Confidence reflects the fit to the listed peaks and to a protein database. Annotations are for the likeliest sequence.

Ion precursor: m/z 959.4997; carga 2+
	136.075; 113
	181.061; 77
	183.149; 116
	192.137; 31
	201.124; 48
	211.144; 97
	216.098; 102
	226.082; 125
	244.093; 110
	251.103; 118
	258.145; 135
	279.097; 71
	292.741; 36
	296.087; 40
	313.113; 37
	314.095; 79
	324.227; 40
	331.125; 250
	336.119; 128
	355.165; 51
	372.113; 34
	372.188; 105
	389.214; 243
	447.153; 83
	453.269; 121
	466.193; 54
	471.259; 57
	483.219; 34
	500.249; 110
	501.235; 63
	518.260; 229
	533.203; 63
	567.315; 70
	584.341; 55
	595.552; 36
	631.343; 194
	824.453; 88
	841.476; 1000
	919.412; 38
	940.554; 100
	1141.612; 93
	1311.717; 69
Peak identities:
389.21: y_3
518.26: y_4
631.34: y_5
841.48: y_7
940.55: y_8
1141.61: y_10
1311.72: y_12
201.12: b_2
258.15: y_2-NH3
372.19: y_3-NH3
500.25: y_4-H2O
501.24: y_4-NH3
824.45: y_7-NH3
183.15: int(PL-CO)
211.14: int(PL)
216.10: int(SQ)
244.09: int(QD)
251.10: int(DY-CO)
279.10: int(DY)
313.11: int(SQD-H2O)
324.23: int(PLI)
331.13: int(SQD)
336.12: int(DYG)
453.27: int(PLIE)
567.32: int(PLIEN)
136.08: imm(Y)
Assignment: ISQDYGLSNVPLIENQK (confident, 99%)
Mods: none | Molecular formula: C84H136N22O29 | Monoisotopic mass: 1916.9844 Da | Mass error: +0.3 ppm | Intensity explained: 81% | Cleavages seen: 8 of 16 | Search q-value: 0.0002 | Source protein: serine-type D-Ala-D-Ala carboxypeptidase (dacA, A0A0B6AVQ6) | Residues: 102-118 | Measured neutral mass: 1916.985 Da

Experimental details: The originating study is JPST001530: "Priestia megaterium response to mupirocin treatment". The origin of the sample is Priestia megaterium NBRC 15308 = ATCC 14581. The sample: strain: NBRC 15308 (ATCC 14581). Proteins were proteolysed with trypsin. Acquisition instrument: Q Exactive.